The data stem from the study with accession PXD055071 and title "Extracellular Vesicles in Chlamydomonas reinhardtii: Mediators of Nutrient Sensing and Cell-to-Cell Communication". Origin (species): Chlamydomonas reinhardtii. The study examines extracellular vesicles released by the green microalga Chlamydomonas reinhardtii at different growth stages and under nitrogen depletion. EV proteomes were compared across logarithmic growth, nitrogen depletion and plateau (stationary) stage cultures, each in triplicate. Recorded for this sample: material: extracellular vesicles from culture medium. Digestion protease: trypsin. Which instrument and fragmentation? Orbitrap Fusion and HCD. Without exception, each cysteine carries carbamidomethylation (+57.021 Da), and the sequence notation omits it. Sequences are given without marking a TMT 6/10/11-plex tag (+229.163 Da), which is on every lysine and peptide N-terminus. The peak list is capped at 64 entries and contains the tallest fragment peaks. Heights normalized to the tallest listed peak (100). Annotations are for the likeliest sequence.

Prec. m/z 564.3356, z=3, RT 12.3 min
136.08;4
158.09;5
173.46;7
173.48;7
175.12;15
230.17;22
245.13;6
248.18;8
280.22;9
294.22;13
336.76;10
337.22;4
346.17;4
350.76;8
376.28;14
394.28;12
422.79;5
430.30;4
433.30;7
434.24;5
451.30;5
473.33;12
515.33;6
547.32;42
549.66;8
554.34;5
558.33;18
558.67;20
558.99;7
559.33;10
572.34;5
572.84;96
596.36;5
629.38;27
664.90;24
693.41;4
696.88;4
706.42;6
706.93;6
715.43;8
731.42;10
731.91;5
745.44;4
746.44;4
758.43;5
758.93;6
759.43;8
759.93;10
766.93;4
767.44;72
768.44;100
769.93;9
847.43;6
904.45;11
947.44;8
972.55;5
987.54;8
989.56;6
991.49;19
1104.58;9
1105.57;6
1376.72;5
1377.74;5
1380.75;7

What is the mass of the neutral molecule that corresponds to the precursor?
Applying (m/z − 1.00728) × 3 yields 1689.985 Da.

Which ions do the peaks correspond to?
* 572.84 = b(8)++
* 547.32 = y(5)+
* 629.38 = b(9)++
* 664.90 = b(10)++
* 230.17 = whole tag
* 558.67 = precursor-H2O+++ isotope
* 991.49 = y(11)+
* 558.33 = precursor-H2O+++
* 175.12 = y(1)+
* 294.22 = b(1)++
* 394.28 = b(3)++
* 904.45 = y(10)+
* 715.43 = b(11)++
* 350.76 = b(2)++
* 515.33 = b(7)++
* 245.13 = y(2)-NH3+
* 706.93 = b(11)-H2O++ isotope
* 847.43 = y(9)+
* 706.42 = b(11)-H2O++
* 158.09 = y(1)-NH3+
* 434.24 = y(4)+
* 422.79 = b(4)++
* 451.30 = b(5)++
* 346.17 = y(3)-NH3+

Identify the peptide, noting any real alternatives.
1. KISGGGADLATSR (prob. 99%)

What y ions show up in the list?
y1, y4, y5, y9, y10 and y11.

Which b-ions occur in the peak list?
b1, b2, b3, b4, b5, b7, b8, b9, b10 and b11.